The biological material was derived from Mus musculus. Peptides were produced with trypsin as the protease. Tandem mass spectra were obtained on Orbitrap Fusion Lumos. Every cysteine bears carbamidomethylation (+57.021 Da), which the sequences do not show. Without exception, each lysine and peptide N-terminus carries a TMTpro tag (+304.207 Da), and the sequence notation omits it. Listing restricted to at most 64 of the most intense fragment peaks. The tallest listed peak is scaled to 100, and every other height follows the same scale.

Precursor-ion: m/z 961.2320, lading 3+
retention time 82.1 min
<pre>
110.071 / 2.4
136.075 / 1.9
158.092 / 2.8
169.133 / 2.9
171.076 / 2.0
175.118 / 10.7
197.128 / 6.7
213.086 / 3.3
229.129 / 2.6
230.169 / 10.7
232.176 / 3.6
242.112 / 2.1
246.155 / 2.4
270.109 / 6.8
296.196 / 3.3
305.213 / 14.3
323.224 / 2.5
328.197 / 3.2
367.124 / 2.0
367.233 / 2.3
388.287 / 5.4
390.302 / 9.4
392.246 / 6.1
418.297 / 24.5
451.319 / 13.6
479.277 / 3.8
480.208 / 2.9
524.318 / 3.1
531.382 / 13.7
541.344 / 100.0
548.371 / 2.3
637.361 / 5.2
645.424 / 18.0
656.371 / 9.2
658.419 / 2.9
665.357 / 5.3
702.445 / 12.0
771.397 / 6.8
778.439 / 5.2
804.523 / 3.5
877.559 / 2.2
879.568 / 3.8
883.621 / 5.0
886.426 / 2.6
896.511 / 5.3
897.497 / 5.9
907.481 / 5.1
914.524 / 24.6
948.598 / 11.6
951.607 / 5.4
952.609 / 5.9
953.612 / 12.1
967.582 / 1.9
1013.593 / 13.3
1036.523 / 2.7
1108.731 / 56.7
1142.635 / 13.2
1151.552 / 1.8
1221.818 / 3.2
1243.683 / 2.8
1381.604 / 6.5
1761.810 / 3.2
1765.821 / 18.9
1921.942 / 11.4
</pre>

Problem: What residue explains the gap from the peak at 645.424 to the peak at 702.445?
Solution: The separation is 57.021, consistent with glycine (G) at residue mass 57.021.

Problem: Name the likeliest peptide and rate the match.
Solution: LLNGPDVETGTSTAIPQKK (secure, 99%)

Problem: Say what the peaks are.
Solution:
internal GPD: 270.109
cleaved tag: 305.213
a(1): 390.302
b(1): 418.297
y(1): 451.319
b(2): 531.382
b(3): 645.424
internal PQK: 658.419
b(4): 702.445
y(2): 883.621
b(6)-H2O: 896.511
b(6)-NH3: 897.497
b(6): 914.524
b(7): 1013.593
y(4): 1108.731
b(8): 1142.635
y(5): 1221.818
b(9): 1243.683
Probable second peptide in the scan: SSWLEEDDDPVVAR (2+, m/z 961.48): y(1) 175.118, y(2) 246.155, b(2) 479.277, y(5) 541.344, y(6) 656.371, b(3) 665.357, y(7) 771.397, b(4) 778.439, y(8) 886.426, b(5) 907.481, b(6) 1036.523, b(7) 1151.552, b(9) 1381.604